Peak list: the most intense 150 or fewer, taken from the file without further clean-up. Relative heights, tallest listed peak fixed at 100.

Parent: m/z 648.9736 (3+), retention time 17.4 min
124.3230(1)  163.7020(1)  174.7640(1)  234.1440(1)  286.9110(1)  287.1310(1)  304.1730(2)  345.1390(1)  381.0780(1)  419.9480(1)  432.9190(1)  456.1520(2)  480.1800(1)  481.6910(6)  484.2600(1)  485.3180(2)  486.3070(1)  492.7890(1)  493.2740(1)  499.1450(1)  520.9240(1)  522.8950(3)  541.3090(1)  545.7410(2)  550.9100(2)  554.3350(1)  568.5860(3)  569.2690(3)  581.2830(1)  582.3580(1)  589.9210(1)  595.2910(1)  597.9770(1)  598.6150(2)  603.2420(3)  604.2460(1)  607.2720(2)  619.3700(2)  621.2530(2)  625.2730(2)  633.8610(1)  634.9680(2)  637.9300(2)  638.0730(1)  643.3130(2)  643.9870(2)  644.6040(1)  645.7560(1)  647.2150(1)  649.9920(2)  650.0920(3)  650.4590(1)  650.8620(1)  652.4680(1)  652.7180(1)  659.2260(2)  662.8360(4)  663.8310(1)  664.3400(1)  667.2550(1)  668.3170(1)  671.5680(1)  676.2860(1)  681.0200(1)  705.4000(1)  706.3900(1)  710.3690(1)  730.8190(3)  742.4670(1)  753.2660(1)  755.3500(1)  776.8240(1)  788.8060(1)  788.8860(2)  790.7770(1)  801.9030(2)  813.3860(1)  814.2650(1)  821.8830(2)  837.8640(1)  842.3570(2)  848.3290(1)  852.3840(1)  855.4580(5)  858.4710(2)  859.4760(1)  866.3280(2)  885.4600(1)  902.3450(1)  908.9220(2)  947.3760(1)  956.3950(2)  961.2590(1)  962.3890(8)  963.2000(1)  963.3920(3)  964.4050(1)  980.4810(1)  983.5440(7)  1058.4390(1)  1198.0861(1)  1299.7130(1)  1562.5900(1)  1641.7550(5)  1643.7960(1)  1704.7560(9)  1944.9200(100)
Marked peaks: y4 = 621.2530 | y7 = 962.3890 | y7 2+ = 481.6910 | y8 2+ = 545.7410 | y12 2+ = 730.8190 | y14 2+ = 852.3840 | y14 3+ = 568.5860 | y15 2+ = 908.9220 | b5 = 582.3580 | b8 = 855.4580 | b9 = 983.5440 | b12 2+ = 662.8360 | b14 = 1641.7550 | y2-NH3 = 287.1310 | y4-H2O = 603.2420 | b13-NH3 2+ = 755.3500 | precursor-NH3 3+ = 643.3130 | precursor = 1944.9200 | int. PEDW(ox)D = 659.2260 | y4-H2O M+1 = 604.2460 | y7 M+1 = 963.3920
Match: KIKDPDASKPEDW(ox)DER 0.70
Neutral mass: 1943.899 Da

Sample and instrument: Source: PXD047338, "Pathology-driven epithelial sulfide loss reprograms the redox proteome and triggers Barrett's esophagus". The sample derives from Homo sapiens. The sample: material: esophageal biopsy. Protein digestion was performed with trypsin. Instrument for these spectra: timsTOF Pro 2.